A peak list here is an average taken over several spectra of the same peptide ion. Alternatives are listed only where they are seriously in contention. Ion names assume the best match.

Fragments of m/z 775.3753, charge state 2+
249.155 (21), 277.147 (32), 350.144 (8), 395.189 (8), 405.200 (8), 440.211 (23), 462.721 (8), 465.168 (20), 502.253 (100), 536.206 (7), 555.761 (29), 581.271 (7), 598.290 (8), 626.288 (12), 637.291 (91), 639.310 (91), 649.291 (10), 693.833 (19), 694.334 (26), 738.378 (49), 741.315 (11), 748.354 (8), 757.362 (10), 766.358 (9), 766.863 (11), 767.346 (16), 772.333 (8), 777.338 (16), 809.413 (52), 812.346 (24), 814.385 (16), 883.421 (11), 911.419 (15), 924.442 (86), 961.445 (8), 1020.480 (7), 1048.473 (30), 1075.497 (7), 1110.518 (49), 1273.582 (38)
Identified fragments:
405.200  y3 +TER
502.253  y4 +P
639.310  y5 +H
738.378  y6 +V
809.413  y7 +A
924.442  y8 +D
462.721  y8²⁺
1110.518  y9 +W
555.761  y9²⁺
1273.582  y10 +Y
637.291  y10²⁺
693.833  y11²⁺ +L
277.147  b2 +YL
440.211  b3 +Y
626.288  b4 +W
741.315  b5 +D
812.346  b6 +A
911.419  b7 +V
1048.473  b8 +H
249.155  a2
598.290  a4
883.421  a7
1020.480  a8
766.358  precursor-H2O²⁺
350.144  int. YW
465.168  int. YWD
536.206  int. YWDA
694.334  y11²⁺ 13C
766.863  precursor-H2O²⁺ 13C
Best match: YLYWDAVHPTER (confident)
Calculated monoisotopic mass: 1548.7361 Da; Matched intensity: 89%; Residues whose order the peaks leave open: T10-R12

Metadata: Material from Zea mays was analysed. Spectra were acquired by CID fragmentation.